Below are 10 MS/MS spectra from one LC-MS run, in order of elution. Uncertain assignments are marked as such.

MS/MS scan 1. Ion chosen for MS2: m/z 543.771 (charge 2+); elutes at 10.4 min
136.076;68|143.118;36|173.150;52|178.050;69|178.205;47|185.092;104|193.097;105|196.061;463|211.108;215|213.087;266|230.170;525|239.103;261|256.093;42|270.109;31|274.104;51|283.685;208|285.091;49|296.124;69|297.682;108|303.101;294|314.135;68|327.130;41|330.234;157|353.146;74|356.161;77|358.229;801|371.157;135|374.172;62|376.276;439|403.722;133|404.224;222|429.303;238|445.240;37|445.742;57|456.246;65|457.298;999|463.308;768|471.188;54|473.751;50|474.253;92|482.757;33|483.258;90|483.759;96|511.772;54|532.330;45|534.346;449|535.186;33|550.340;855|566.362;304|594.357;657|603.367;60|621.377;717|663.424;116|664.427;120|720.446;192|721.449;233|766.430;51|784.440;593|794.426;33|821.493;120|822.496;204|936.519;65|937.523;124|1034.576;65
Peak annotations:
ion	m/z
y1	376.28
y2	463.31
y3	550.34
y5	784.44
b2	303.10
y3-H2O	532.33
y5-H2O	766.43
b2-H2O	285.09
whole tag	230.17
Top hit: (+42.01)-MESFSSK(+229.16) - 55%; else another sequence or form - 45%
Apparently also in the isolation window: (+229.16)-QVHPDTGISSK(+229.16)/3 at m/z 542.98, with b2 457.30, b3 594.36, y4 663.42, y5 720.45, y6 821.49, y7 936.52

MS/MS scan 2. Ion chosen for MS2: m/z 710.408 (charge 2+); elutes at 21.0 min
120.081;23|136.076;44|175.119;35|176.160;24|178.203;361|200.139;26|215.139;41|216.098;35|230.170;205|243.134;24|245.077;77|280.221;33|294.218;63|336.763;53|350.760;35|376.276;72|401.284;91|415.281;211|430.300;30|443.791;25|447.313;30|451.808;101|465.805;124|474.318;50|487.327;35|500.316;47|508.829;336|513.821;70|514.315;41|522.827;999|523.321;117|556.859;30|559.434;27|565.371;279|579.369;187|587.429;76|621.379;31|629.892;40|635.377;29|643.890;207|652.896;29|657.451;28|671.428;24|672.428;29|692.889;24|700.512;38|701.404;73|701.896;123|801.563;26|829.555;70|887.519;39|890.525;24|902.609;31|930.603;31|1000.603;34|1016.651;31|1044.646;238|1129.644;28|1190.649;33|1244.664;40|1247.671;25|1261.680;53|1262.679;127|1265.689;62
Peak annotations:
ion	m/z
b1	587.43
b2	700.51
b3	829.56
b4	930.60
b4++	465.81
b5	1044.65
b5++	522.83
b6++	579.37
b7++	643.89
y2-H2O	245.08
b5-H2O++	513.82
b5-NH3++	514.32
b7-NH3++	635.38
a1	559.43
a3	801.56
a4	902.61
a5	1016.65
precursor-H2O++	701.40
precursor-NH3++	701.90
int LE-CO	215.14
int TN	216.10
int LE	243.13
whole tag	230.17
Top hit: (+229.16)-K(+229.16)LETNLED - 90%
Modified residues: a TMT 6/10/11-plex tag on the N-terminus and a TMT 6/10/11-plex tag on K1 | Bond coverage: 7 of 7

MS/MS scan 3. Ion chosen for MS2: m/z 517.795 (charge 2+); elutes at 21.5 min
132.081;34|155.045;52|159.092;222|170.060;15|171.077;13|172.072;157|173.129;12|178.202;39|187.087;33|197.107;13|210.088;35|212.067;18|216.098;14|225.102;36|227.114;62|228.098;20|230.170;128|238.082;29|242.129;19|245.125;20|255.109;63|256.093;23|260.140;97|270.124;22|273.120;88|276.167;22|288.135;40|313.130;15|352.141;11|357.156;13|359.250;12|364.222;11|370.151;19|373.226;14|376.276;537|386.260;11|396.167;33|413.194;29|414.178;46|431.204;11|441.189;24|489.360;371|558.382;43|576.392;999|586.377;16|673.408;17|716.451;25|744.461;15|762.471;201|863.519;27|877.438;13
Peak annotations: -
Top hit: no confident match

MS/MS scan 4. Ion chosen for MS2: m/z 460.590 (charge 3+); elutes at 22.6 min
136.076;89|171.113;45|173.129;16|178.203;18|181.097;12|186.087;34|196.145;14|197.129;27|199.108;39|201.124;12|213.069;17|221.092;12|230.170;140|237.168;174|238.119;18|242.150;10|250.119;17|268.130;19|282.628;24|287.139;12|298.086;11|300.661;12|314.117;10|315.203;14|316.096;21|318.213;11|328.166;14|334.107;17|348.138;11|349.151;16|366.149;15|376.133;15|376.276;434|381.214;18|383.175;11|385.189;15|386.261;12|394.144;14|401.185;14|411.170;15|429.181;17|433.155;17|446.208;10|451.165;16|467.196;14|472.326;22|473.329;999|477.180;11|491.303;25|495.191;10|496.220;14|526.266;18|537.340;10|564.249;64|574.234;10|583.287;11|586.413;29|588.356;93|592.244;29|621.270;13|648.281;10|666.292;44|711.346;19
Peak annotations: -
Top hit: no peptide assigned

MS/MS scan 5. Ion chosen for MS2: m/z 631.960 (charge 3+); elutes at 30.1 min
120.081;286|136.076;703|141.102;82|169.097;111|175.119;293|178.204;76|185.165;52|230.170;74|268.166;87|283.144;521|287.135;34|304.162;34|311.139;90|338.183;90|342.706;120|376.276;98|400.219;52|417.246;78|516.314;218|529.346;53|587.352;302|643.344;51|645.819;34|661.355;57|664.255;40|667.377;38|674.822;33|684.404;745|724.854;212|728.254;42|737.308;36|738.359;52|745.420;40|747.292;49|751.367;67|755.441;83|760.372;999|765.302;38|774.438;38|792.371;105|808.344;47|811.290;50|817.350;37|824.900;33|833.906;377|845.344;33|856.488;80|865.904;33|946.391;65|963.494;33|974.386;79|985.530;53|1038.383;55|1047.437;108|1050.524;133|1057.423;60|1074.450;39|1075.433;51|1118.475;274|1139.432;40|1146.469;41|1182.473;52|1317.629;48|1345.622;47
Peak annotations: -
Top hit: unassigned

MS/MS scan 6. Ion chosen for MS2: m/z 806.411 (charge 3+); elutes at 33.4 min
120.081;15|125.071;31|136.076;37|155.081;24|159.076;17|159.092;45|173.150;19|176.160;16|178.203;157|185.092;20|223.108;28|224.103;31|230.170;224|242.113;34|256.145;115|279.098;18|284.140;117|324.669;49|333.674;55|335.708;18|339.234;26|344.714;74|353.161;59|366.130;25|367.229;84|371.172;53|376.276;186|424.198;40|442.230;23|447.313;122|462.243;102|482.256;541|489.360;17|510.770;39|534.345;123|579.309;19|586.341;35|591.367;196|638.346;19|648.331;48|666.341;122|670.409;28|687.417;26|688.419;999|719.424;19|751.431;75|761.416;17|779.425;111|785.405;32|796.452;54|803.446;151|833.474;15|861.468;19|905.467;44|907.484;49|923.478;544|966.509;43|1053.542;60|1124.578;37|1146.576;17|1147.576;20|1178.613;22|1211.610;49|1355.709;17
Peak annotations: -
Top hit: unidentified

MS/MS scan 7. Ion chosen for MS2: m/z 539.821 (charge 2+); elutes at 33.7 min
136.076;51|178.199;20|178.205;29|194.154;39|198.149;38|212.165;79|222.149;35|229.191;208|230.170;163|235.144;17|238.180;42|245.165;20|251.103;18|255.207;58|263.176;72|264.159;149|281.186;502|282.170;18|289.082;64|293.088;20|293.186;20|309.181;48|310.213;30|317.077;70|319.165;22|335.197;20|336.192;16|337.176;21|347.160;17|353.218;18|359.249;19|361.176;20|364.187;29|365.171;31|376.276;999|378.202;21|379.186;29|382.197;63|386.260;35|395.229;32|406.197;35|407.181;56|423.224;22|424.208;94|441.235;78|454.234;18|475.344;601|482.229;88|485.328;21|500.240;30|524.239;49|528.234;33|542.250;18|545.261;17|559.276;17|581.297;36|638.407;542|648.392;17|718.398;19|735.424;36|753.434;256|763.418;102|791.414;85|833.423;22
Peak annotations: -
Top hit: none found

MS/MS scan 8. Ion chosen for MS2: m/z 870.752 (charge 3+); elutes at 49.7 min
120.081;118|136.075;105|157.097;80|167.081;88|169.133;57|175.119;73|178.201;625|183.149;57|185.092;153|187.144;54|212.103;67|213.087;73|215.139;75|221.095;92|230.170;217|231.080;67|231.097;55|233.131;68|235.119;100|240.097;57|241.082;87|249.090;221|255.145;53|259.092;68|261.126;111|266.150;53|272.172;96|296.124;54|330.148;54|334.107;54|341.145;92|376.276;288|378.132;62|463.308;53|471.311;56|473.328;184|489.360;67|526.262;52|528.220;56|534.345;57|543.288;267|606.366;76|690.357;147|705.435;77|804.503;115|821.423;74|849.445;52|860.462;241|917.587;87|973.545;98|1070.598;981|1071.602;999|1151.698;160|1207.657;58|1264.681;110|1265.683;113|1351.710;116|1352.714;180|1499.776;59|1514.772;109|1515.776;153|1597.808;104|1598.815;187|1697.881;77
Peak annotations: -
Top hit: no peptide assigned

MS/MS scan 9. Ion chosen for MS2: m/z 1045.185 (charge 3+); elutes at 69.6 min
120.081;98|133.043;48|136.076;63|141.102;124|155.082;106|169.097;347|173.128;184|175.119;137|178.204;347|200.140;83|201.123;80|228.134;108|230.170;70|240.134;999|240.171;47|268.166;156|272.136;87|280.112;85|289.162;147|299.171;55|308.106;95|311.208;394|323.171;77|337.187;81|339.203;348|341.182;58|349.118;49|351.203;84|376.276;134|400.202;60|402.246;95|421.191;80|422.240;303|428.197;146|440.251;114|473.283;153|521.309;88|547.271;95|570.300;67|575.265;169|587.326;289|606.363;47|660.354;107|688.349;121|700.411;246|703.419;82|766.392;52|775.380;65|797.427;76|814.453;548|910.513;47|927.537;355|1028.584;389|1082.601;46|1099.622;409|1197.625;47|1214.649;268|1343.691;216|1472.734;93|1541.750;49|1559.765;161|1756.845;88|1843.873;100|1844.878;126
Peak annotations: -
Top hit: unknown

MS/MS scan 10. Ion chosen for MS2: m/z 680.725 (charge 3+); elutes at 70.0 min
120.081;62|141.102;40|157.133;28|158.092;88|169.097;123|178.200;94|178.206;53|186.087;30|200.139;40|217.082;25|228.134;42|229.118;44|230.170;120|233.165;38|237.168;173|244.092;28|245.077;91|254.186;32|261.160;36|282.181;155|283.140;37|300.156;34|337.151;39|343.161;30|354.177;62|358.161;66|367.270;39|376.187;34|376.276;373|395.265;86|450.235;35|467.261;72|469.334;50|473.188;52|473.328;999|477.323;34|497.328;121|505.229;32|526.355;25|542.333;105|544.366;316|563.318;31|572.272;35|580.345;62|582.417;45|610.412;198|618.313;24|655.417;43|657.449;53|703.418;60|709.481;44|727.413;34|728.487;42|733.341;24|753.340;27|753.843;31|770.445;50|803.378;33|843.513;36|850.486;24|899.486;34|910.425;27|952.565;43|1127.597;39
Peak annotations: -
Top hit: none found

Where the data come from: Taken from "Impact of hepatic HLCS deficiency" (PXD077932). Species of origin: Mus musculus. Experimental condition: run type: fraction series; material: liver; genotype: Hlcs floxed; time: 24 h fasted; tmt mix: eGFP-injected control and iCre-injected Hlcs liver knockout; fraction: 1. Proteolysis: trypsin. Instrument: Orbitrap Fusion Lumos (fragmentation by HCD).